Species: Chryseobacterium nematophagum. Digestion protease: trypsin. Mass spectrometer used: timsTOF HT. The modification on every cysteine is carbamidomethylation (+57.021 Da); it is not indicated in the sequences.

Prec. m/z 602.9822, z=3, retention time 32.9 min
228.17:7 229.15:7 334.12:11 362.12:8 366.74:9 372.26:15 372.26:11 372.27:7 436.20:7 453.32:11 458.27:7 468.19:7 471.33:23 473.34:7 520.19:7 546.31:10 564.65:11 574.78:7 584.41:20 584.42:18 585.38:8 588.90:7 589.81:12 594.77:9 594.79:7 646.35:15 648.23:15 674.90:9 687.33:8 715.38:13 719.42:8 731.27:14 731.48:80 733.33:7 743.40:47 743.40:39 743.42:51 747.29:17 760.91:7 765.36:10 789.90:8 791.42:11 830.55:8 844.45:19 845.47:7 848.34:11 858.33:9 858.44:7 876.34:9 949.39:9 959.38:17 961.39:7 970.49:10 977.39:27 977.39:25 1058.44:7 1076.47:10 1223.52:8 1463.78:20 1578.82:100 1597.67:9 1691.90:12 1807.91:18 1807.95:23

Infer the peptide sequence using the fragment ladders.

The precursor at m/z 602.9822, charge 3+, has a neutral mass of 1805.925 Da.

y ladder (C-terminus first), start = water + proton (19.018):
y? 372.26: +353.24 = unidentified residues
y? 471.33: +99.07 = V
y? 584.42: +113.09 = L/I
y? 731.48: +147.06 = F
y? 830.55: +99.07 = V
y? 1463.78: +633.23 = unidentified residues
y? 1578.82: +115.04 = D
y? 1691.90: +113.08 = L/I
Spacing between the final y ion and MH+: 115.03 = D

b series, read from the N-terminus, beginning at a proton (1.007):
b? 747.29: +746.28 = unidentified residues
b? 876.34: +129.05 = E
b? 977.39: +101.05 = T
b? 1076.47: +99.08 = V
b? 1223.52: +147.05 = F

From b 747.29, y 1463.78 and the neutral mass: 403.13 = unidentified residues

These steps get as far as DLD(403.13 Da)ETVFLV(353.24 Da), leaving the gaps open. L is written for L/I.

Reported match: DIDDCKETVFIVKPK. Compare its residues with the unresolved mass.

DC(+57.02)K accounts for the 403.13 gap (calc. 403.153).
KPK accounts for the 353.24 gap (calc. 353.243).
The peptide's calculated mass is 1805.923 Da.

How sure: 0.99
Interpreted peaks: 372.26 (y3); 471.33 (y4); 584.42 (y5); 731.48 (y6); 830.55 (y7); 674.90 (y11^2); 1463.78 (y12); 1578.82 (y13); 789.90 (y13^2); 1691.90 (y14); 747.29 (b6); 876.34 (b7); 977.39 (b8); 1076.47 (b9); 1223.52 (b10); 858.33 (b7-H2O); 959.38 (b8-H2O); 1058.44 (b9-H2O); 949.39 (a8)